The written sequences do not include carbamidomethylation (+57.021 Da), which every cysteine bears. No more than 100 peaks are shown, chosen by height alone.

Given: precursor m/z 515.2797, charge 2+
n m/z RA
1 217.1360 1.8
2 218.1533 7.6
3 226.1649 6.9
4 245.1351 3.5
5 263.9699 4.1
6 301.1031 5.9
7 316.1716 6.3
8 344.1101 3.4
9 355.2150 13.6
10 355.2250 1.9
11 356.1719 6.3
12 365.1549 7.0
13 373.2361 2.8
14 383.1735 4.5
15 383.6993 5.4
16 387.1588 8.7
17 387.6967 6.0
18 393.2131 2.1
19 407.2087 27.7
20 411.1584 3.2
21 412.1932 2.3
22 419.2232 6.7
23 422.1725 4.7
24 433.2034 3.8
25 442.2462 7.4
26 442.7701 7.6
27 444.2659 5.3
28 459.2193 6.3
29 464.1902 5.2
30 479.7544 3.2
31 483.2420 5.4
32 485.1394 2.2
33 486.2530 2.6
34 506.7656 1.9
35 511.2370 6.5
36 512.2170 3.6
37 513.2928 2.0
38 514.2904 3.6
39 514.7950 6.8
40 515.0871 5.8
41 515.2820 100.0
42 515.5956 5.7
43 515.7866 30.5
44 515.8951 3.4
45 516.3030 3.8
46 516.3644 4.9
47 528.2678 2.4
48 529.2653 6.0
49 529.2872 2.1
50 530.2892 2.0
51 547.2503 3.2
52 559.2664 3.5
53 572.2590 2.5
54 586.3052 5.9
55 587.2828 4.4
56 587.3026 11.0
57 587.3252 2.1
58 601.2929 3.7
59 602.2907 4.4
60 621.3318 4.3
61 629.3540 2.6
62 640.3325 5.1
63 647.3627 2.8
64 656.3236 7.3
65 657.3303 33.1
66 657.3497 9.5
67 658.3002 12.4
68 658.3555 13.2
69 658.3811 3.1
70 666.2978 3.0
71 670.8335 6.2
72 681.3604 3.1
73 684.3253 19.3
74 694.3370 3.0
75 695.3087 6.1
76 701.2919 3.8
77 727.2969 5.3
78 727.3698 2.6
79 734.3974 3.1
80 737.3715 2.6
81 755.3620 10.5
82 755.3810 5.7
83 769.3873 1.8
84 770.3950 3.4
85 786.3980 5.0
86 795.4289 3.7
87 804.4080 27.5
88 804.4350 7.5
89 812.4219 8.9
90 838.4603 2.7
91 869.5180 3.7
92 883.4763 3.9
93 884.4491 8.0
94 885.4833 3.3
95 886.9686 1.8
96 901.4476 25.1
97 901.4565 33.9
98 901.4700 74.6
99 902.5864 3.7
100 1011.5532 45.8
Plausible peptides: {"KPFAGSSHAK": "very high, 99%"}
Modified residues: none | Theoretical neutral mass: 1028.5403 Da | Precursor mass error: +4.4 ppm | Cleavages seen: 8 of 9 | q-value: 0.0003 | Protein: Small ribosomal subunit protein uS12y (RPS23B, P49201) | Position in protein: 38-47 | Organism: Arabidopsis thaliana
Labelled peaks: 515.2820 prec^2, 901.4565 y9, 657.3303 y7, 515.7866 prec^2 iso1, 804.4080 y8, 355.2150 y3, 657.3497 b7-H2O, 812.4219 b8, 884.4491 y9-NH3, 218.1533 y2, 442.2462 y4, 316.1716 internal PFA, 529.2653 y5, 586.3052 y6, 444.2659 b4, 786.3980 y8-H2O, 383.1735 internal SSHA, 506.7656 prec-NH3^2

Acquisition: Taxon: Arabidopsis thaliana. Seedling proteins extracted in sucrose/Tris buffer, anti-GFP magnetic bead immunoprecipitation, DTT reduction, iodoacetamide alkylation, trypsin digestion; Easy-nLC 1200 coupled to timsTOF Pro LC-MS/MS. Digestion protease: trypsin. Acquisition: CID on timsTOF Pro.